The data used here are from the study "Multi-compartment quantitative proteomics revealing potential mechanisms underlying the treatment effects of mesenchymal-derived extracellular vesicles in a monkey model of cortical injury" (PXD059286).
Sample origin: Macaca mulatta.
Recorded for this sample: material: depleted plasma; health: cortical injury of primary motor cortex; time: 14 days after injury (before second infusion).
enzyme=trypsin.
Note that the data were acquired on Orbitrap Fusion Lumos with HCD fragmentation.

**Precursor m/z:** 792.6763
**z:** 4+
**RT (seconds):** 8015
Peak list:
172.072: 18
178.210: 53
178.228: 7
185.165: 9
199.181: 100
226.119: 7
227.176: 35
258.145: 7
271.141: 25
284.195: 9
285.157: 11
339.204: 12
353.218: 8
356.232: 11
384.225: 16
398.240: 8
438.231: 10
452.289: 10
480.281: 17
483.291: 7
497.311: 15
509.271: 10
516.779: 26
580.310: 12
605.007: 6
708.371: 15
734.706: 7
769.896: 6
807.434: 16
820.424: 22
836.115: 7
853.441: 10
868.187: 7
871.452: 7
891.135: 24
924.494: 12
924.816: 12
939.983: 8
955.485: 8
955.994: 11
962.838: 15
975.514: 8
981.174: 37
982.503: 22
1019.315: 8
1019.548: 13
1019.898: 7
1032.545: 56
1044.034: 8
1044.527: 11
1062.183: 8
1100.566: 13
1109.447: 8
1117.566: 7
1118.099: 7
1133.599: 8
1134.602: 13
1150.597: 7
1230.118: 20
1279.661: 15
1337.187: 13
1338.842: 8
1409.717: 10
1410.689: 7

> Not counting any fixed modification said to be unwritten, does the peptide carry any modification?
The answer is yes: carbamidomethylation on C8.

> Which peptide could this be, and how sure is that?
LLGNVLVC[Carbamidomethyl]VLAHHFGKEFTPQVQAAYQK
Estimated probability: 99%
Alternative assignments: nothing close

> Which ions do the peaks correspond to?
{"a_2": 199.181, "y_9": 1032.545, "y_26^3": 981.174, "b_2": 227.176, "y_9^2": 516.779, "internal-GNV": 271.141, "y_23^3": 891.135, "y_21^3": 820.424, "y_21^2": 1230.118, "internal-GN": 172.072, "b_5-17": 480.281, "internal-LGNV": 384.225, "y_7": 807.434, "b_5": 497.311, "y_22^2": 1279.661, "y_6": 708.371, "y_19^2": 1100.566, "y_5": 580.310, "y_18^2 isotope": 1044.527, "internal-LGN": 285.157, "y_3": 438.231, "y_12": 1409.717, "y_4": 509.271, "y_22^3": 853.441, "b_3": 284.195, "y_10": 1133.599, "b_4": 398.240, "y_16^2": 939.983, "y_18^2": 1044.034, "y_15^2": 871.452, "internal-PQ": 226.119, "y_2-17": 258.145}

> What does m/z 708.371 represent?
The ion y_6 accounts for m/z 708.371: the last 6 residues (QAAYQK), charge 1+.

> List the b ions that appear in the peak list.
b2, b3, b4 and b5.